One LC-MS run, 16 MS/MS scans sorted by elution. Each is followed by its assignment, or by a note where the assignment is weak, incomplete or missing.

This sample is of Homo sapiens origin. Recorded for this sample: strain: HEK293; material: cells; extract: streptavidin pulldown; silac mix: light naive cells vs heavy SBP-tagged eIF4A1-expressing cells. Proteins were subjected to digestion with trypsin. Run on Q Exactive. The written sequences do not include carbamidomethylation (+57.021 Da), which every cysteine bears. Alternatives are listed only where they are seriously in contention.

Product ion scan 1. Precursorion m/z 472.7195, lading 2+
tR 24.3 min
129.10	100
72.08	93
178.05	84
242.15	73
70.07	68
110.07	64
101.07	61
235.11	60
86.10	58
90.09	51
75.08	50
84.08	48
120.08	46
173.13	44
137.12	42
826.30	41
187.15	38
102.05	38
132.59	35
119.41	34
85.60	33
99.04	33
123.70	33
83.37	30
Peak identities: none
Sequence: no reliable match

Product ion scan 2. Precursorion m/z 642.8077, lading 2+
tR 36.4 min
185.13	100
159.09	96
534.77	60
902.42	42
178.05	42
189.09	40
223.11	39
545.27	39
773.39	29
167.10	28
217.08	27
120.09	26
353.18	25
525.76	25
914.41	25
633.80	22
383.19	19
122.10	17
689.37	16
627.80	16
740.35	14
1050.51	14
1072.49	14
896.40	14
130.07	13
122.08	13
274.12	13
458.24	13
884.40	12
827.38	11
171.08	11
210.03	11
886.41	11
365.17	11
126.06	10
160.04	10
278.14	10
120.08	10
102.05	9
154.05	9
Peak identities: 185.13 y1, 159.09 imm. W, 534.77 y8(2+), 902.42 y7, 189.09 a2, 545.27 y4, 773.39 y6, 217.08 b2, 525.76 y8-H2O(2+), 914.41 b8, 633.80 precursor-H2O(2+), 383.19 b3, 740.35 b6, 896.40 b8-H2O, 274.12 internal-SW, 458.24 y3, 827.38 b7, 886.41 a8, 102.05 imm. E
Sequence: SER(+10.01)EEVSSWR(+10.01) (high)
Calculated mass: 1283.6009 Da; Mass error: -0.1 ppm; Cleavages seen: 7 of 9; Protein match: Eukaryotic translation initiation factor 3 subunit A (EIF3A, Q14152); Protein's organism: Homo sapiens

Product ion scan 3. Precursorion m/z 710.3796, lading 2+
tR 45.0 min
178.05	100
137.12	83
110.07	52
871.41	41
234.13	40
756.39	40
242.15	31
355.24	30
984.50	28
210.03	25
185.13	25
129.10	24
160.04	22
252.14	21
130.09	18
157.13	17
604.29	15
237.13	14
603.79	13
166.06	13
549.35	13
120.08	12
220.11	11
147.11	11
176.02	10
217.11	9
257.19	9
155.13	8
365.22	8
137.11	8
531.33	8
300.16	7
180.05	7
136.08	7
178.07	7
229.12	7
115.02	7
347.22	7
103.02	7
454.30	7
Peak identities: 871.41 y8, 756.39 y7, 242.15 y2, 984.50 y9, 185.13 b2, 157.13 a2, 549.35 b5, 531.33 b5-H2O, 300.16 b3
Sequence: ALDK(+8.01)LDGTEINGR(+10.01) (high)
Calculated mass: 1418.7484 Da; Mass error: -2.7 ppm; Cleavages seen: 6 of 12; Protein match: Serine/arginine-rich splicing factor 6 (SRSF6, Q13247); Protein's organism: Homo sapiens

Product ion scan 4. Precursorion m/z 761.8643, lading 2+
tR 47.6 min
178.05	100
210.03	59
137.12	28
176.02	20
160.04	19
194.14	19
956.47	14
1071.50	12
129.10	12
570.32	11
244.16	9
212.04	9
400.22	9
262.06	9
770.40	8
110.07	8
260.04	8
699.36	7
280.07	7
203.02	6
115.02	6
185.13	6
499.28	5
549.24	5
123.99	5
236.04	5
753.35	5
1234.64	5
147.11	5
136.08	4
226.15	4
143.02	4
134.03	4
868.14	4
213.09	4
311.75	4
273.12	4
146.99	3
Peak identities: 956.47 y9, 1071.50 y10, 570.32 y6, 400.22 y4, 770.40 y8, 699.36 y7, 185.13 y1, 499.28 y5, 549.24 b5-H2O, 753.35 precursor-NH3(2+)
Sequence: EEGK(+8.01)DWAEAVGASR(+10.01) (high)
Calculated mass: 1521.7179 Da; Mass error: -2.5 ppm; Cleavages seen: 8 of 13; Protein match: Protein PRRC2B (PRRC2B, Q5JSZ5); Protein's organism: Homo sapiens

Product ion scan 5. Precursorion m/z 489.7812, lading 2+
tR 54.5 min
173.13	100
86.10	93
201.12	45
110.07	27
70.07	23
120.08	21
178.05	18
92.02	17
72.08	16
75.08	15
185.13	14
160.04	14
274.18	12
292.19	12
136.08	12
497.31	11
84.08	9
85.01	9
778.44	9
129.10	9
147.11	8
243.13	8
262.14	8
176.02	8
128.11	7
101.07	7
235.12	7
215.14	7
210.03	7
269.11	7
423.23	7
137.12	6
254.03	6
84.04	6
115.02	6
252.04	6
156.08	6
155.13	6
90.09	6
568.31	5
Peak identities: 173.13 a2, 86.10 imm. L/I, 201.12 b2, 110.07 imm. H, 274.18 y2-H2O, 292.19 y2, 778.44 y6, 243.13 internal-LE, 215.14 internal-LE-CO, 269.11 internal-MH, 423.23 y3, 137.12 y1-H2O, 84.04 imm. E-H2O, 155.13 y1
Sequence: SILEIMHK(+8.01) (high)
Calculated mass: 977.5459 Da; Mass error: +2.0 ppm; Cleavages seen: 4 of 7; Protein match: Insulin-like growth factor 2 mRNA-binding protein 3 (IGF2BP3, O00425); Protein's organism: Homo sapiens

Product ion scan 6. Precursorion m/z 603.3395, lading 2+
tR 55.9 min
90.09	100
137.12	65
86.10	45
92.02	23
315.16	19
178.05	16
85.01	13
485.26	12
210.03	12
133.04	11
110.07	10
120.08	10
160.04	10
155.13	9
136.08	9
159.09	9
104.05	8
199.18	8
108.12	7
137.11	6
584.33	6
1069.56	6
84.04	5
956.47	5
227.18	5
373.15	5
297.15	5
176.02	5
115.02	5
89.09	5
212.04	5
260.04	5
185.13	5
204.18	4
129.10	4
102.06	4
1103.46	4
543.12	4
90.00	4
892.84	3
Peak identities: 137.12 y1-H2O, 86.10 imm. L/I, 315.16 y2, 485.26 y4, 133.04 imm. C(cam), 155.13 y1, 159.09 imm. W, 584.33 y5, 1069.56 y9, 84.04 imm. E-H2O, 956.47 y8, 373.15 internal-GEW, 297.15 y2-H2O, 102.06 imm. E
Sequence: K(+8.01)LGEWVGLCK(+8.01) (fairly high)
Calculated mass: 1204.6609 Da; Mass error: +2.9 ppm; Cleavages seen: 6 of 9; Protein match: Small ribosomal subunit protein eS12 (RPS12, P25398); Protein's organism: Homo sapiens

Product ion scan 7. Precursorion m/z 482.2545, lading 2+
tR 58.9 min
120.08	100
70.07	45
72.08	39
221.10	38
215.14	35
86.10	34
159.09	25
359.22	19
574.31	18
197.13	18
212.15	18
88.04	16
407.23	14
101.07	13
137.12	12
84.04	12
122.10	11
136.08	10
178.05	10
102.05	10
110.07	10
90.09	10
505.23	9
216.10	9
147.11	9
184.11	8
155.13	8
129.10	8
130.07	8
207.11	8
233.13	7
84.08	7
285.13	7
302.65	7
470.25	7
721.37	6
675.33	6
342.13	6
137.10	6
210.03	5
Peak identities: 120.08 imm. F, 215.14 a2, 86.10 imm. L/I, 359.22 y3, 574.31 y5, 212.15 y2, 101.07 imm. Q, 137.12 y1-H2O, 84.04 imm. E-H2O, 102.05 a1, 155.13 y1, 470.25 y4-NH3, 721.37 y6
Sequence: ELFSQFGK(+8.01) (fairly high)
Calculated mass: 962.4953 Da; Mass error: -0.9 ppm; Cleavages seen: 5 of 7; Protein match: Polyadenylate-binding protein 4 (PABPC4, Q13310); Protein's organism: Homo sapiens

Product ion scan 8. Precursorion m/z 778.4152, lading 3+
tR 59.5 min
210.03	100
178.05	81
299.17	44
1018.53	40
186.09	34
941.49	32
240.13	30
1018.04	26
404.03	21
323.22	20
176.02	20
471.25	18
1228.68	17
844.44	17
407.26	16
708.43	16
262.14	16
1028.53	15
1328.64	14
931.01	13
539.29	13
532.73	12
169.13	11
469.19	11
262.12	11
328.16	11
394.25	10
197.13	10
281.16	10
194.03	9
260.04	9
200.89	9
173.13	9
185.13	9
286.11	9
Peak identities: 299.17 b3, 186.09 b2, 941.49 y9, 240.13 internal-APA, 1018.04 y20(2+), 323.22 y3, 471.25 y9(2+), 844.44 y8, 407.26 internal-LPPV, 1028.53 y10, 394.25 y4, 281.16 b3-H2O
Sequence: NALPPVLTTVNGQSPPEHSAPAK(+8.01) (fairly high)
Calculated mass: 2332.2267 Da; Mass error: -1.2 ppm; Cleavages seen: 7 of 22; Protein match: La-related protein 1 (LARP1, Q6PKG0); Protein's organism: Homo sapiens

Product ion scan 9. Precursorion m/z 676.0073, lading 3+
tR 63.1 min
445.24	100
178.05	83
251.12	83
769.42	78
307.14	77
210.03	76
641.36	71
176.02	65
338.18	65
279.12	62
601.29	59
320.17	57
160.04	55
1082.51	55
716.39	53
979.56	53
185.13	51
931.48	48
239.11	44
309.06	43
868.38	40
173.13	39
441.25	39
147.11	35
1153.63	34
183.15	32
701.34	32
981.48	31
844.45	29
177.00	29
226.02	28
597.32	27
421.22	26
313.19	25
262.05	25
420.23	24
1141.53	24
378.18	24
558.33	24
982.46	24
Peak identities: 769.42 y6, 641.36 y5, 979.56 y8, 185.13 y1, 441.25 y3, 1153.63 y10, 313.19 y2
Sequence: ETIDNNSVSSPLQSLQQR(+10.01) (fairly high)
Calculated mass: 2025.0002 Da; Mass error: -0.1 ppm; Cleavages seen: 7 of 17; Protein match: Eukaryotic translation initiation factor 3 subunit E (EIF3E, P60228); Protein's organism: Homo sapiens

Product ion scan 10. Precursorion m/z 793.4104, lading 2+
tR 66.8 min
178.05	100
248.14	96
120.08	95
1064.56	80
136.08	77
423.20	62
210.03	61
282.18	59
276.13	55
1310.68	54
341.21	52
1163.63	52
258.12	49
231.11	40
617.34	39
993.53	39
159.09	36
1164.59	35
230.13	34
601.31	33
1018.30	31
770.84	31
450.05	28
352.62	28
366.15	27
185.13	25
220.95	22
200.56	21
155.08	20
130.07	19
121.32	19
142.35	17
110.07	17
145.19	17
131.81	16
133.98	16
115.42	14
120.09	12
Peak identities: 248.14 a2, 120.08 imm. F, 1064.56 y8, 423.20 b3, 276.13 b2, 1310.68 y10, 341.21 y2, 1163.63 y9, 258.12 b2-H2O, 993.53 y7, 159.09 imm. W
Sequence: QFFVAVER(+10.01)EEWK(+8.01) (medium)

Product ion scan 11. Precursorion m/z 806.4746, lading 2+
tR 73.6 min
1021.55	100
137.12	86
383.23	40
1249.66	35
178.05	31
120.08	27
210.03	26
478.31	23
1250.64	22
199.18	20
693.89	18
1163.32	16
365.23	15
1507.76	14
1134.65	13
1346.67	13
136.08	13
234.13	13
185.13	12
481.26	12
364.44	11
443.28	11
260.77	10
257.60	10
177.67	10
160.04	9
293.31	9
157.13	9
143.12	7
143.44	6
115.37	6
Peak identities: 1021.55 y9, 383.23 y3, 1249.66 y11, 478.31 b4, 199.18 a2, 365.23 internal-LK(+8.01)D, 1134.65 y10, 185.13 y1
Sequence: LLK(+8.01)DLPELALDTPR(+10.01) (fairly high)
Calculated mass: 1610.9362 Da; Mass error: -1.0 ppm; Cleavages seen: 5 of 13; Protein match: Programmed cell death protein 4 (PDCD4, Q53EL6); Protein's organism: Homo sapiens

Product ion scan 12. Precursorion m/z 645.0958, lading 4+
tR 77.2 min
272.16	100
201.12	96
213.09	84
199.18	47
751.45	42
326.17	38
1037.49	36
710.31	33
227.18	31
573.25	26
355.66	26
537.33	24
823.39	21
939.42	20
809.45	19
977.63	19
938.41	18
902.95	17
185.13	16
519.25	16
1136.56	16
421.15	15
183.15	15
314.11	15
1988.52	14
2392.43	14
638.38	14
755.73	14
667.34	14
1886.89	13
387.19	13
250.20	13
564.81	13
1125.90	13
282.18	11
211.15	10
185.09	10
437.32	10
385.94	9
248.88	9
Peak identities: 272.16 y2, 201.12 b2, 213.09 internal-PD, 199.18 internal-LI-CO, 326.17 internal-IPD, 1037.49 y9, 710.31 y6, 227.18 internal-LI, 573.25 y5, 355.66 y6(2+), 823.39 y7, 939.42 y8 iso1, 938.41 y8, 185.13 y1, 519.25 y9(2+), 1136.56 y10, 183.15 internal-IP-CO, 387.19 y3, 250.20 internal-IK(+8.01), 282.18 internal-PLA, 211.15 internal-IP, 185.09 y3-H2O(2+)
Sequence: SLIPDIK(+8.01)PLAGQEAVVDLHADDSR(+10.01) (fairly high)
Calculated mass: 2576.3565 Da; Mass error: -0.9 ppm; Cleavages seen: 10 of 23; Protein match: Apoptotic chromatin condensation inducer in the nucleus (ACIN1, Q9UKV3); Protein's organism: Homo sapiens

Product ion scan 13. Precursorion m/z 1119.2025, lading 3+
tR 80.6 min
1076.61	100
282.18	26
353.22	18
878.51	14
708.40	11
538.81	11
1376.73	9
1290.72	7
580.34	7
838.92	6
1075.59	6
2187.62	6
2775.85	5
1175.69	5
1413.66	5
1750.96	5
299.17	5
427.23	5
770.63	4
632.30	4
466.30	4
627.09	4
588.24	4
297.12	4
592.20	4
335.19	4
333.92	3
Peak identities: 1076.61 y10, 282.18 y2, 353.22 y3, 878.51 y8, 708.40 y6, 538.81 y10(2+), 1376.73 y14, 580.34 y5, 1175.69 y11, 299.17 internal-QGL, 427.23 internal-QQGL, 466.30 y4
Sequence: LAMDFGGAGAAQQGLTDSCQSGGVPTAVQNLAPR(+10.01) (fairly high)
Calculated mass: 3354.5960 Da; Mass error: -3.1 ppm; Cleavages seen: 9 of 33; Protein match: Polyadenylate-binding protein 4 (PABPC4, Q13310); Protein's organism: Homo sapiens

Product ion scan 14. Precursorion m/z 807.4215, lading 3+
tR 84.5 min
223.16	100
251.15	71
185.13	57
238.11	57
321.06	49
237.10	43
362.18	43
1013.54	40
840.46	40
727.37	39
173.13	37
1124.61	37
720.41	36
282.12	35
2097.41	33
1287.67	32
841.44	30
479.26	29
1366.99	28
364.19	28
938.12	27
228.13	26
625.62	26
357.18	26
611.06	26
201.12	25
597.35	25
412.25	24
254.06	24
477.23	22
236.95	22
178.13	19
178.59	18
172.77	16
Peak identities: 223.16 a2, 251.15 b2, 185.13 y1, 362.18 b3-H2O, 840.46 y6, 727.37 y5, 1124.61 y9, 720.41 b6, 1287.67 y10, 479.26 b4, 364.19 y5(2+), 228.13 internal-VQ, 357.18 internal-EVQ, 412.25 internal-QILG, 477.23 y3
Sequence: HIEVQILGDQYGNILHLYER(+10.01) (fairly high)
Calculated mass: 2419.2524 Da; Mass error: -4.0 ppm; Cleavages seen: 9 of 19; Protein match: Pyruvate carboxylase, mitochondrial (PC, P11498); Protein's organism: Homo sapiens

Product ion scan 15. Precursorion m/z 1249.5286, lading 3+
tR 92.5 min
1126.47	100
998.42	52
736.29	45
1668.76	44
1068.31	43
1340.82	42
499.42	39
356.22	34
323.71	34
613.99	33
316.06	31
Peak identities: 1126.47 y8, 998.42 y7, 356.22 b3
Sequence: LEITNCFPFPQHTEDDADFDEVQYQMEMMR(+10.01) (low)

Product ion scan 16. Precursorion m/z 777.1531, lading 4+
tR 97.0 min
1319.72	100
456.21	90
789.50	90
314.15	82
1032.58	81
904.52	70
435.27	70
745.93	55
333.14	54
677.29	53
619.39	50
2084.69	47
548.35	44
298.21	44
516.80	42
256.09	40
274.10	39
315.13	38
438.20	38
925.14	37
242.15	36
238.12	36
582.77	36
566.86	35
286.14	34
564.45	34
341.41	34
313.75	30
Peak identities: 1319.72 y12, 456.21 b5-H2O, 789.50 y7, 1032.58 y9, 904.52 y8, 435.27 y3, 619.39 y5, 548.35 y4, 298.21 y2, 516.80 y9(2+), 256.09 b3-H2O, 274.10 b3, 242.15 internal-LQ, 286.14 internal-DLG
Sequence: EGSLSPASVGSDTLSDLGISSLQDGLALHIR(+10.01) (fairly high)
Calculated mass: 3104.5865 Da; Mass error: -1.0 ppm; Cleavages seen: 9 of 30; Protein match: Acetyl-CoA carboxylase 1 (ACACA, Q13085); Protein's organism: Homo sapiens